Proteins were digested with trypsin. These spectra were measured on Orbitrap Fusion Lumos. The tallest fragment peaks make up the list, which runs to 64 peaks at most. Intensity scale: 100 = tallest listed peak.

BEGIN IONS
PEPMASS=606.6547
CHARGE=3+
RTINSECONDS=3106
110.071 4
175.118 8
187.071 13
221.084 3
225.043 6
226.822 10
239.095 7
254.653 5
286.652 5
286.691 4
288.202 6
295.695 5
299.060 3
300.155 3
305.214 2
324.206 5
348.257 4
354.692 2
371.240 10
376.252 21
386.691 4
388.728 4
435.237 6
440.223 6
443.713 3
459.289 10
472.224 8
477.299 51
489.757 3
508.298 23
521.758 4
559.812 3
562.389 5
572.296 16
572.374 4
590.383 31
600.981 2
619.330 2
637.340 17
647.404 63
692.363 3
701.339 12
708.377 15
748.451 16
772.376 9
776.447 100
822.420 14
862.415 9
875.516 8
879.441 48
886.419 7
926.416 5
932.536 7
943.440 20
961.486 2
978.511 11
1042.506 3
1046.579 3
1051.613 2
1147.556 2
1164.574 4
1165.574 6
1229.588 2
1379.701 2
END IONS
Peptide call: [+304.2071]-ATLGEVGNAEHM[+15.9949]LR
Est. probability: 99%
Elemental formula: C70[13C]7H129N21[15N]2O25S
Theoretical neutral mass: 1816.9426 Da
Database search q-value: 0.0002
Assignments:
mz,ion
175.12,y1
288.20,y2
435.24,y3
572.30,y4
286.65,y4^2+
701.34,y5
772.38,y6
386.69,y6^2+
886.42,y7
443.71,y7^2+
943.44,y8
472.22,y8^2+
1042.51,y9
521.76,y9^2+
376.25,b1
477.30,b2
590.38,b3
647.40,b4
776.45,b5
875.52,b6
932.54,b7
1046.58,b8
692.36,b11^2+
822.42,b13^2+
371.24,y3-CH4SO
508.30,y4-CH4SO
254.65,y4-CH4SO^2+
637.34,y5-CH4SO
708.38,y6-CH4SO
354.69,y6-CH4SO^2+
879.44,y8-CH4SO
926.42,y8-NH3
440.22,y8-CH4SO^2+
978.51,y9-CH4SO
489.76,y9-CH4SO^2+
1164.57,y11-CH4SO
459.29,b2-H2O
572.37,b3-H2O
348.26,a1
562.39,a3
748.45,a5
600.98,precursor-NH3^3+
187.07,int GE
300.16,int LGE
110.07,imm. H
305.21,intact tag